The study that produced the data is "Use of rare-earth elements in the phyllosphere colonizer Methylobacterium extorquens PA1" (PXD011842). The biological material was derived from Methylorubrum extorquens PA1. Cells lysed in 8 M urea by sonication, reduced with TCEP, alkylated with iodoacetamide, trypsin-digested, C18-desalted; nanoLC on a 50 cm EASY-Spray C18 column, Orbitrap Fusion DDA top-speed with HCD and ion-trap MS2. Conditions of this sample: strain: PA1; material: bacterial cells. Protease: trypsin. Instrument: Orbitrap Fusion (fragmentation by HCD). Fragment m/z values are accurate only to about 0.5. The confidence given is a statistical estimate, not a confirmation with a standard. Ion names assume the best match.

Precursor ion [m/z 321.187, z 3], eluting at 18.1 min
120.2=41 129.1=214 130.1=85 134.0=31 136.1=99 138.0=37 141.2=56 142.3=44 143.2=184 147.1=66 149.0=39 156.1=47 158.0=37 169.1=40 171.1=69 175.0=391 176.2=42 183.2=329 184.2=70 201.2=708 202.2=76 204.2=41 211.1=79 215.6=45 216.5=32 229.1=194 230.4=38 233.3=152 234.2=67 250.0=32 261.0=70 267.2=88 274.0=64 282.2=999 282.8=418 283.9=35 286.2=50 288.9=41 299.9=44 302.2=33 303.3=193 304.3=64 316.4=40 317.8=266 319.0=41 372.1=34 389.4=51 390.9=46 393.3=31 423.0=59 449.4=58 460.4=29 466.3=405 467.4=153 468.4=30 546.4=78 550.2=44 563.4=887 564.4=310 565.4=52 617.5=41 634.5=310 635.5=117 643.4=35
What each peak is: 175.0: y1, 303.3: y2, 466.3: y3, 563.4: y4, 282.2: y4++, 634.5: y5, 317.8: y5++, 229.1: b2, 201.2: a2, 136.1: immonium Y, 467.4: y3 isotope, 564.4: y4 isotope, 635.5: y5 isotope
What it could be:
1. VEVAPYKR 99%
Monoisotopic mass: 960.5393 Da | Cleavages seen: 6 of 7 | Protein: Cysteine--tRNA ligase (cysS, A0AAX3WHI1) | Residues: 184-191 | Order not shown by the fragments: V1-E2